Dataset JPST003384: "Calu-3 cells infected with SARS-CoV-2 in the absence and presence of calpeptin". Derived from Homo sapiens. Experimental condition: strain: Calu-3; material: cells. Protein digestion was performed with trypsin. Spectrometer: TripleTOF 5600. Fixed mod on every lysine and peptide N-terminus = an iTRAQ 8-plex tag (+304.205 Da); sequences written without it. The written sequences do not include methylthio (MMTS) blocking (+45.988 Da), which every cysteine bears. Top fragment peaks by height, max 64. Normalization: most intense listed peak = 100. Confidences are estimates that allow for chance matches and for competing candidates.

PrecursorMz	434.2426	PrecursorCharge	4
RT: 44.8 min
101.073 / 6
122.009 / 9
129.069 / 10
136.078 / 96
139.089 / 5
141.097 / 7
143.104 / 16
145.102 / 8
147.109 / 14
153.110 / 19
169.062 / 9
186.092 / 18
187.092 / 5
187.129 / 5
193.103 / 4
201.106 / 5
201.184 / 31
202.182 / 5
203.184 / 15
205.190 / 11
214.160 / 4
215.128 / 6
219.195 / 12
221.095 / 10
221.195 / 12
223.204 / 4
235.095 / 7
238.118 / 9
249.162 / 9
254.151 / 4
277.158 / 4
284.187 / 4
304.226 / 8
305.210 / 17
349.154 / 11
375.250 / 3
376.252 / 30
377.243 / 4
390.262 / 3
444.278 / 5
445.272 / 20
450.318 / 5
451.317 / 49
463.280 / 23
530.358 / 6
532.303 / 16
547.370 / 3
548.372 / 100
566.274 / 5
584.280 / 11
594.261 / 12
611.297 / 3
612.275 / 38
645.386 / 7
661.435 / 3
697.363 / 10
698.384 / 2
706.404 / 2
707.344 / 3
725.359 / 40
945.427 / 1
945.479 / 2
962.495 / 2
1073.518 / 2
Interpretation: ASCLYGQLPK
Confidence: very strong
Chemical formula: C63[13C]14H128N18[15N]2O20S2 | Bonds covered: 7 of 9 | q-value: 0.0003 | Protein match: Glutathione S-transferase P (GSTP1, P09211) | Measured neutral mass: 1732.941 Da
Fragment ions: {"451.317": "y1", "548.372": "y2", "376.252": "b1", "463.280": "b2", "612.275": "b3", "725.359": "b4", "1073.518": "b7", "530.358": "y2-H2O", "445.272": "b2-H2O", "594.261": "b3-H2O", "707.344": "b4-H2O", "584.280": "a3", "697.363": "a4", "136.078": "imm. Y", "305.210": "intact tag"}